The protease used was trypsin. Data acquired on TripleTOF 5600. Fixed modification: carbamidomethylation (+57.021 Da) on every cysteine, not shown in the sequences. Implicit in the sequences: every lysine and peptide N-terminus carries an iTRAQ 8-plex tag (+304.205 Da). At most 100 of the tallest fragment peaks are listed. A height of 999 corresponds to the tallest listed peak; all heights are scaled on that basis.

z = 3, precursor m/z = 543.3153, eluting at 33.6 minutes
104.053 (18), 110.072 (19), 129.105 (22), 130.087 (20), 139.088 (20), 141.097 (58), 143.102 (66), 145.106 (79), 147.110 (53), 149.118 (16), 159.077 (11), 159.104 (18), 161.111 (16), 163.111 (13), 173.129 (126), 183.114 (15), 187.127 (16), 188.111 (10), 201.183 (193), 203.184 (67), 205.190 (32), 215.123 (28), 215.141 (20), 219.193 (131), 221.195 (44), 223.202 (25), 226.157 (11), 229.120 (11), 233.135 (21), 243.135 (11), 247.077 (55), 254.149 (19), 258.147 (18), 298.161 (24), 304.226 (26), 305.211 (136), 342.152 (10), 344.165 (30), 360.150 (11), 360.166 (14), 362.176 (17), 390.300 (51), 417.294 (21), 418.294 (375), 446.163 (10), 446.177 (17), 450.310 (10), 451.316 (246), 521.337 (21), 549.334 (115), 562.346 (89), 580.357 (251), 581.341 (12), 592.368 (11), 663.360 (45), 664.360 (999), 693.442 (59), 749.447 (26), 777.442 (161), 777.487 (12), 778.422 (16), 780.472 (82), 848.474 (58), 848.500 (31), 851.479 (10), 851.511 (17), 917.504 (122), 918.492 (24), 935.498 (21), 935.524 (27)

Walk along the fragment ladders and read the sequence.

Neutral precursor mass: 1626.924 Da, from m/z 543.3153 at charge 3+.

Take water plus a proton (19.018) as the start and read the y series from the C-terminus:
y1 451.316: +432.298 = K(+304.21)
y2 580.357: +129.041 = E
y3 693.442: +113.085 = L/I
y4 780.472: +87.030 = S
y5 851.511: +71.039 = A
Subtract the last y ion from the whole peptide (MH+): 776.42 = residues left unassigned

b ladder (N-terminus first), start = proton (1.007):
b1 418.294: +417.287 = L/I with the terminal +304.21
b2 549.334: +131.040 = M
b3 664.360: +115.026 = D
b4 777.442: +113.082 = L/I
b5 848.474: +71.032 = A

The matching sequence is IMDIASLEK, which has a calculated mass of 1626.948 Da. Note that the steps do not separate L from I.

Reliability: almost certain, 99%
Ions assigned: 451.316 y1, 580.357 y2, 693.442 y3, 780.472 y4, 851.511 y5, 418.294 b1, 549.334 b2, 664.360 b3, 777.442 b4, 848.474 b5, 562.346 y2-18, 917.504 b6-18, 390.300 a1, 521.337 a2, 749.447 a4, 159.077 int AS, 104.053 immonium M, 305.211 cleaved tag